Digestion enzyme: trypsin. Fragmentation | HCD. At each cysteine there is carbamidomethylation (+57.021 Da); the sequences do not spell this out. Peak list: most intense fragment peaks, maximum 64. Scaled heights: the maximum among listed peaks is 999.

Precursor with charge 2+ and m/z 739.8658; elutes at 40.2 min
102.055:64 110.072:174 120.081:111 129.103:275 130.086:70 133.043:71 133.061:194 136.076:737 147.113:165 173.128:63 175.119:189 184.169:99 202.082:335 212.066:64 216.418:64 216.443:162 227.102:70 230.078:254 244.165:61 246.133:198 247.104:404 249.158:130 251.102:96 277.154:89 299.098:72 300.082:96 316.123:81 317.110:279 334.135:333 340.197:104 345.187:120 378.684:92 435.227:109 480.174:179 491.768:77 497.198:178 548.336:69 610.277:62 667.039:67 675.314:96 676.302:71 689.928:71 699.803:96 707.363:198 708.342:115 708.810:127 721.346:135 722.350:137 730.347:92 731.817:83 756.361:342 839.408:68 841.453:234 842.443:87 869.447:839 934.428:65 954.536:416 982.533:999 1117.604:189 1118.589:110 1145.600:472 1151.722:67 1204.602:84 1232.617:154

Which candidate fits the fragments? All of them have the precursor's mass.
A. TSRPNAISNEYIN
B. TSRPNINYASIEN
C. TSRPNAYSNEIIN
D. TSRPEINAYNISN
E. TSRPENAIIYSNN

E - TSRPENAIIYSNN. The b and y ion matches total 2 for A, 2 for B, 2 for C, 5 for D and 14 for E.

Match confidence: near certain, 99%
Annotation:
m/z 102.055: immonium E
m/z 133.061: y1
m/z 136.076: immonium Y
m/z 202.082: internal SN
m/z 227.102: internal PE
m/z 230.078: y2-NH3
m/z 247.104: y2
m/z 249.158: internal IY-CO
m/z 251.102: internal YS
m/z 277.154: internal IY
m/z 316.123: y3-H2O
m/z 317.110: y3-NH3
m/z 334.135: y3
m/z 345.187: b3
m/z 378.684: b7 2+
m/z 435.227: b8 2+
m/z 480.174: y4-NH3
m/z 491.768: b9 2+
m/z 497.198: y4
m/z 610.277: y5
m/z 756.361: b7
m/z 841.453: a8
m/z 869.447: b8
m/z 954.536: a9
m/z 982.533: b9
m/z 1117.604: a10
m/z 1145.600: b10
m/z 1232.617: b11